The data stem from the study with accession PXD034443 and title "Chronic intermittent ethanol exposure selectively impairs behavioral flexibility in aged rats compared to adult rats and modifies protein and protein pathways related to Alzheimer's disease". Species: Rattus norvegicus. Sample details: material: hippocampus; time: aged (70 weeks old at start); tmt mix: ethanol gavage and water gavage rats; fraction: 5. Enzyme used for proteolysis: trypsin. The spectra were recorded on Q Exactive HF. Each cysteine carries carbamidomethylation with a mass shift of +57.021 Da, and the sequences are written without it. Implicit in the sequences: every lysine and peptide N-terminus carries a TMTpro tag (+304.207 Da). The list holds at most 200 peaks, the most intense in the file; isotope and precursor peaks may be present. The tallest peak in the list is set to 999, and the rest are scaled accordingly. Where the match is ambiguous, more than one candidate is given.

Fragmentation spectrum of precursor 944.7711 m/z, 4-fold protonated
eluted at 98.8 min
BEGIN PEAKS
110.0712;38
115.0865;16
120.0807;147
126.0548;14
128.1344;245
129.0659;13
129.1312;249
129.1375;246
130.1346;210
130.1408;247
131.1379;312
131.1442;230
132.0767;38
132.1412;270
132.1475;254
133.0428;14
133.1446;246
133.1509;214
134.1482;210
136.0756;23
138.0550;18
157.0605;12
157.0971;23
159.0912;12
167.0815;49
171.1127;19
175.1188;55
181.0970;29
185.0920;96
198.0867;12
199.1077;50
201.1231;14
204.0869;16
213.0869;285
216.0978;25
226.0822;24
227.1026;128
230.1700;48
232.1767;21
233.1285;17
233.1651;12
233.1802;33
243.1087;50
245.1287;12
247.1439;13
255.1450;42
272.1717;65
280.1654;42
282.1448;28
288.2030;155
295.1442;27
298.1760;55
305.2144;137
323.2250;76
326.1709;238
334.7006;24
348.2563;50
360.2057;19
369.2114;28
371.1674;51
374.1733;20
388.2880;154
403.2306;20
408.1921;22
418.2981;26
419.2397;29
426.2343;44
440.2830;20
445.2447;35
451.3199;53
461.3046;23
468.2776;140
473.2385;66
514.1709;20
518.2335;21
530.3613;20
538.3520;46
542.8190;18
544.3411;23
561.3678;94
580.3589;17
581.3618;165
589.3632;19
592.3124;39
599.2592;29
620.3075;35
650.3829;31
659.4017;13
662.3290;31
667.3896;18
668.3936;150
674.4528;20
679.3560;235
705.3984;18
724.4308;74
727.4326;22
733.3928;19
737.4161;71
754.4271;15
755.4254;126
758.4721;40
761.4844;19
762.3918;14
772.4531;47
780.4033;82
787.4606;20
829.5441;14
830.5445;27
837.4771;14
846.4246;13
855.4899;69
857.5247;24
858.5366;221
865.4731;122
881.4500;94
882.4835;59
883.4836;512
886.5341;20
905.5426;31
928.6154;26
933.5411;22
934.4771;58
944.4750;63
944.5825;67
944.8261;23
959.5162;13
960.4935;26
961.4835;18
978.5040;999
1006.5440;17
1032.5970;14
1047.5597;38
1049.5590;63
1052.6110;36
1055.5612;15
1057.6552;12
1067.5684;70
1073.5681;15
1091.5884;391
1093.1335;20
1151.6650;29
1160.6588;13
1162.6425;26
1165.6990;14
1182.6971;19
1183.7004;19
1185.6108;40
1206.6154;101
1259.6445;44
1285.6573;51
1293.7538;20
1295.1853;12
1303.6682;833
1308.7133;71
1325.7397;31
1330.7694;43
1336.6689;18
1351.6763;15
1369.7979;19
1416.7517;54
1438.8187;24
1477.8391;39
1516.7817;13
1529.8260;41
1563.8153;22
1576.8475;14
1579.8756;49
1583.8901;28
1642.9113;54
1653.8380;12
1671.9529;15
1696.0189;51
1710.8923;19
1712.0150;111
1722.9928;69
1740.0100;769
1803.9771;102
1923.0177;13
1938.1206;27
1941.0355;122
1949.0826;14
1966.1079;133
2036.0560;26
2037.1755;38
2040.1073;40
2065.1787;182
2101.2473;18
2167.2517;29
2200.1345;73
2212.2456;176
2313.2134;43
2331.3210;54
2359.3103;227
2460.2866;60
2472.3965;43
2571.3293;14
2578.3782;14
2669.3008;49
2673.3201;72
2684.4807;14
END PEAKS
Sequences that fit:
#1 YLSSQPSIQKPEVFFLPDLPTTPYFPR, 0.99
Calculated mass: 3775.0522 Da
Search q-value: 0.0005
Organism: Rattus norvegicus
Fragment ions:
y8+ 978.5040
y11+ 1303.6682
b5+ 883.4836
y9+ 1091.5884
tag reporter 131.1379
int. PD 213.0869
tag reporter 132.1412
tag reporter 132.1475
tag reporter 129.1312
tag reporter 130.1408
tag reporter 129.1375
tag reporter 133.1446
tag reporter 128.1344
int. PEV 326.1709
y5+ 679.3560
tag reporter 131.1442
int. PSIQK 858.5366
tag reporter 133.1509
tag reporter 130.1346
tag reporter 134.1482
b2+ 581.3618
b3+ 668.3936
imm(F) 120.0807
b1+ 468.2776
intact tag 305.2144
int. PE 227.1026
b4+ 755.4254
b5-H2O+ 865.4731
y10+ 1206.6154
int. PS 185.0920
y7+ 881.4500
int. QK 561.3678
y6+ 780.4033
b9+ 1308.7133
b4-H2O+ 737.4161
b7+ 1067.5684
a5+ 855.4899
b10-H2O+ 1722.9928
int. PEVF 473.2385
y2+ 272.1717
b7-H2O+ 1049.5590
y1+ 175.1188
int. PSI 298.1760
y12+ 1416.7517
y11-H2O+ 1285.6573
int. PT 199.1077
int. PS-H2O 167.0815
int. QPSI 426.2343
int. PSI-H2O 280.1654
y2-NH3+ 255.1450
int. KPEV 758.4721
int. PEVFF 620.3075
b3-H2O+ 650.3829
y5-NH3+ 662.3290
y3+ 419.2397
int. PT-H2O 181.0970
int. FF 295.1442
y8-H2O+ 960.4935
y17+ 2036.0560
b8-H2O+ 1162.6425
int. SQ 216.0978
imm(Y) 136.0756
int. PS-CO 157.0971
a4+ 727.4326
y13+ 1563.8153
int. PYF 408.1921
int. KP 530.3613
a1+ 440.2830
int. QKPE 787.4606
int. IQK 674.4528
int. PEVFFL 733.3928
y14+ 1710.8923
int. PT-CO 171.1127
int. SIQK 761.4844
y8-NH3+ 961.4835
y9-H2O+ 1073.5681
y6-H2O+ 762.3918
b12-H2O+ 1949.0826
int. LS 201.1231
int. VF 247.1439
int. KPE 659.4017
int. FP 245.1287
int. SQ-H2O 198.0867